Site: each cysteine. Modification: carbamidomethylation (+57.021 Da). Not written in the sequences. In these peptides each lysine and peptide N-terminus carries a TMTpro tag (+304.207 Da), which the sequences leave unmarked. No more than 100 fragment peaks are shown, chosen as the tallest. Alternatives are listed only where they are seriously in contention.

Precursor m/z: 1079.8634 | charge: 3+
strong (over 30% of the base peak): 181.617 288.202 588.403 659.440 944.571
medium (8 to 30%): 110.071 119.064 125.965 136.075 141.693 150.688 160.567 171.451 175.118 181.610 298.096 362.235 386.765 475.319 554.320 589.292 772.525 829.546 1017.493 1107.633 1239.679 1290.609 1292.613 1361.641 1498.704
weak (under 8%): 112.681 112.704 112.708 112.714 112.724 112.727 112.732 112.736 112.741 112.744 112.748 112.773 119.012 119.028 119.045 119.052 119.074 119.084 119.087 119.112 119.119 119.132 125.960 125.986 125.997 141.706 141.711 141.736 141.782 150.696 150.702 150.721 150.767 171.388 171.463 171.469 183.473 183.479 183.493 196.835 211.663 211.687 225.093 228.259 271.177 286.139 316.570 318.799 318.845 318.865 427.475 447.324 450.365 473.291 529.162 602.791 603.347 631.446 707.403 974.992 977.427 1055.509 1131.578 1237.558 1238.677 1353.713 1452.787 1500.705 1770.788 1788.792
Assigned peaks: y1 +R at 175.118, y2 +I at 288.202, y5 +GED at 589.292, y10 at 1017.493, y12 +CI at 1290.609, y13 +A at 1361.641, y14 +H at 1498.704, b1 +G at 362.235, b2 +L at 475.319, b3 +L at 588.403, b4 +A at 659.440, b5 +L at 772.525, b6 +G at 829.546, b7 +D at 944.571, b8 +Y at 1107.633, b9 +M at 1238.677, y2-NH3 at 271.177, a2 at 447.324, a4 at 631.446, int(LGD) at 286.139, int(CH) at 298.096, int(CHAC) at 529.162, imm H at 110.071, imm Y at 136.075
Proposed peptides: {"GLLALGDYMNVQCHACIGGTNVGEDIR": "99%"}
Mass error: -0.5 ppm | Protein match: Eukaryotic initiation factor 4A-III (EIF4A3, P38919) | Residues: 125-151 | Protein's organism: Homo sapiens | Observed mass: 3236.568 Da

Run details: Sample organism: Homo sapiens. The sample: strain: RPE1; material: cells; tmt mix: wild type and Cdh1 mutant, barasertib and untreated. Protein digestion was performed with trypsin. Note that the data were acquired on Orbitrap Eclipse with HCD fragmentation.